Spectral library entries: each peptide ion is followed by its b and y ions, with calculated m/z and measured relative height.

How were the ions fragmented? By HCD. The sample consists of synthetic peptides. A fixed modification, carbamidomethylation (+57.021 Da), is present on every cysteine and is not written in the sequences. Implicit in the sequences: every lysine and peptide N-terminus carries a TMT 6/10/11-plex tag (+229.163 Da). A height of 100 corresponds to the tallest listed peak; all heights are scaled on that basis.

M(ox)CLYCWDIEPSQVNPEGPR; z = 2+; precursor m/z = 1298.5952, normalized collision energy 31
175.119  9 y1; 272.172  6 y2; 329.193  37 y3; 377.206  12 b1; 555.289  22 y5; 650.320  9 b3;
669.331  16 y6; 768.400  6 y7; 813.384  14 b4; 896.458  6 y8; 973.414  11 b5; 1080.543  100 y10;
1209.586  37 y11; 1274.521  29 b7; 1322.670  66 y12; 1387.605  12 b8; 1437.697  32 y13; 1516.647  24 b9;
1623.776  15 y14; 1783.807  16 y15; 1946.870  11 y16

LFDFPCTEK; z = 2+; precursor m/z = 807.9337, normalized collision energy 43
343.254  46 b1; 376.276  32 y1; 432.228  2 y5^2; 490.323  17 b2; 505.318  10 y2; 605.350  100 b3;
606.366  28 y3; 752.418  11 b4; 766.397  7 y4; 849.471  1 b5; 863.449  25 y5; 1009.501  1 b6;
1010.518  9 y6; 1125.545  2 y7; 1272.613  2 y8

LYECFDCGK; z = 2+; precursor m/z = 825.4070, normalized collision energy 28
343.254  80 b1; 376.276  13 y1; 433.297  22 y2; 506.318  32 b2; 508.231  2 y6^2; 593.328  100 y3;
635.360  42 b3; 708.355  20 y4; 795.391  16 b4; 855.423  18 y5; 942.459  8 b5; 1015.454  26 y6;
1057.486  53 b6; 1144.496  18 y7; 1217.517  4 b7; 1274.538  4 b8; 1307.560  30 y8

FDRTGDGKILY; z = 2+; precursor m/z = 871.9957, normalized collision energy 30
377.239  5 b1; 461.235  3 b6^2; 492.266  20 b2; 626.367  54 y9^2; 648.367  10 b3; 668.375  31 b8^2;
683.880  5 y10^2; 724.917  43 b9^2; 781.459  65 b10^2; 806.436  3 b5; 822.529  80 y5; 921.463  100 b6;
978.484  2 b7; 994.577  3 y7; 1095.625  6 y8; 1251.726  4 y9